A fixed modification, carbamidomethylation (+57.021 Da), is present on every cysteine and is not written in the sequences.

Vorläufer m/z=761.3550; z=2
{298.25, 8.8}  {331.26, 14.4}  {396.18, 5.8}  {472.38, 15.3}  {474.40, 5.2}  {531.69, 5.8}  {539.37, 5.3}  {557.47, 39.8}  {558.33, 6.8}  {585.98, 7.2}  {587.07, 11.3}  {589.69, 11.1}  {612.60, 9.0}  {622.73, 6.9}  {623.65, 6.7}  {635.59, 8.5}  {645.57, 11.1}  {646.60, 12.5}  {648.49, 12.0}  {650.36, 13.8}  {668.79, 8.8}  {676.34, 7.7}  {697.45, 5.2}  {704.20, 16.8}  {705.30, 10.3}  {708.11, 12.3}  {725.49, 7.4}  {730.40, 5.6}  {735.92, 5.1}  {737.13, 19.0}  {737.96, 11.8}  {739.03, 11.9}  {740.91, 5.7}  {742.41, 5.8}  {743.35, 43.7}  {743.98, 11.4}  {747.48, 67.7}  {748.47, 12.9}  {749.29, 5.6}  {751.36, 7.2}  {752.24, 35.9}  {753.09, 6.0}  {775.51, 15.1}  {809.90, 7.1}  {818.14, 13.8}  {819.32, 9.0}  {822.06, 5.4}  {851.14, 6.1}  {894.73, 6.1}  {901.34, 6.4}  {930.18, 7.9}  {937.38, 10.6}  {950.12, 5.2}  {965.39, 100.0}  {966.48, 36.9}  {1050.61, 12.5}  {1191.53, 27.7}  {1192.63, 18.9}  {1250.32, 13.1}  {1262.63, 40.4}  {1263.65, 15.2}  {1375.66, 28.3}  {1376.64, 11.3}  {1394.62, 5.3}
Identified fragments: y(3) = 331.26; b(4) = 472.38; y(5)-18 = 539.37; y(5) = 557.47; y(5) isotope = 558.33; y(12)(2+) or y(6) = 704.20; b(6)-17 = 730.40; b(6) = 747.48; b(6) isotope = 748.47; parent-18(2+) = 752.24; y(7) = 775.51; b(7) = 818.14; b(7) isotope = 819.32; b(8) = 965.39; b(8) isotope = 966.48; y(9) = 1050.61; b(10) = 1191.53; b(10) isotope = 1192.63; b(11) = 1262.63; b(11) isotope = 1263.65; b(12) = 1375.66; b(12) isotope = 1376.64
Best hit: [+27.9949]-SRAECDAFPEALK
Probability correct: 80%
Neutral mass: 1520.695 Da

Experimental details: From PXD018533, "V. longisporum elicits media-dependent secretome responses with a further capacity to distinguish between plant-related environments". Sample source (organism): Verticillium longisporum. Conditions of this sample: strain: Vl43; material: culture supernatant (exoproteome); medium: simulated xylem medium; time: 4 days in test medium after 4 days pre-culture. Enzyme used for proteolysis: trypsin. Setup: LTQ Orbitrap Velos, CID. Fragment tolerance: 0.5 m/z.